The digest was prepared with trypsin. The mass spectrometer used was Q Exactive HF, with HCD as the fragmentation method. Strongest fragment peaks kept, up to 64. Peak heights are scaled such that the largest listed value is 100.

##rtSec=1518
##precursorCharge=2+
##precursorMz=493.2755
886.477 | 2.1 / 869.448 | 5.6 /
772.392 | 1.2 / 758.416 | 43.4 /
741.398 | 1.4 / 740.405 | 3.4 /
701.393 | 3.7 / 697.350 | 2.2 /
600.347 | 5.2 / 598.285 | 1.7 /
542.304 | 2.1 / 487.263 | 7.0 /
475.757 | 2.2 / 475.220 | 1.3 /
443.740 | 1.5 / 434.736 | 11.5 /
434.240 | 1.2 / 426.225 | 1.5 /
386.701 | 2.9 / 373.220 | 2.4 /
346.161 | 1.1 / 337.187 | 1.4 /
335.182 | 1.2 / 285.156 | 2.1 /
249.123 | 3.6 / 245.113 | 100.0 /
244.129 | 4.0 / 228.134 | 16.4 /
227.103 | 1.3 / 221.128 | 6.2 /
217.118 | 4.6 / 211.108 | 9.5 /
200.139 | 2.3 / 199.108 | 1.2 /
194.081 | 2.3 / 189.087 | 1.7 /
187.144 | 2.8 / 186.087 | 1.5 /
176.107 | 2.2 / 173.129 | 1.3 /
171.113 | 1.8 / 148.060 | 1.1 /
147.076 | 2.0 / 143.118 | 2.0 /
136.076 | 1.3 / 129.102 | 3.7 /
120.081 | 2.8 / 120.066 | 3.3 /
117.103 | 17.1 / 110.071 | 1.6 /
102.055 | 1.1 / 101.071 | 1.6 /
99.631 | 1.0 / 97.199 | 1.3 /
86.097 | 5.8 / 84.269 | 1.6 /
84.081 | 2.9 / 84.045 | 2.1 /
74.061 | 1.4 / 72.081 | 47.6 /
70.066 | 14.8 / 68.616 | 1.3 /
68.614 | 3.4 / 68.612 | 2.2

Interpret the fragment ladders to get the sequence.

Precursor m/z 493.2755, charge 2+, neutral mass 984.536 Da.

y ladder, starting at 19.018 for water plus a proton, read from the C-terminus:
y1 120.066: +101.048 = T
y2 217.118: +97.052 = P
y3 373.220: +156.102 = R
y4 487.263: +114.043 = N
y5 600.347: +113.084 = L/I
y6 701.393: +101.046 = T
y7 758.416: +57.023 = G
y8 886.477: +128.061 = Q
Gap between the last y ion and the whole peptide (MH+): 99.07 = V

b series (read from the N-terminus; start 1.007, a proton):
b2 228.134: +227.127 = a mass that would fit A + R, or L/I + N, or Q + V
b3 285.156: +57.022 = G

Result: VQGTLNRPT, 984.535 Da (calculated). Telling L from I takes more than these masses.

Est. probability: 99%
Peak annotations: y1 (120.066); y2 (217.118); y3 (373.220); y4 (487.263); y5 (600.347); y6 (701.393); y7 (758.416); y8 (886.477); y8²⁺ (443.740); b2 (228.134); b3 (285.156); y1-H2O (102.055); y2-H2O (199.108); y7-H2O (740.405); y8-NH3 (869.448); y8-H2O²⁺ (434.736); b2-NH3 (211.108); a2 (200.139); int(QG) (186.087); immonium P (70.066); immonium V (72.081); immonium T (74.061); immonium Q-NH3 (84.045); immonium L/I (86.097); immonium Q (101.071)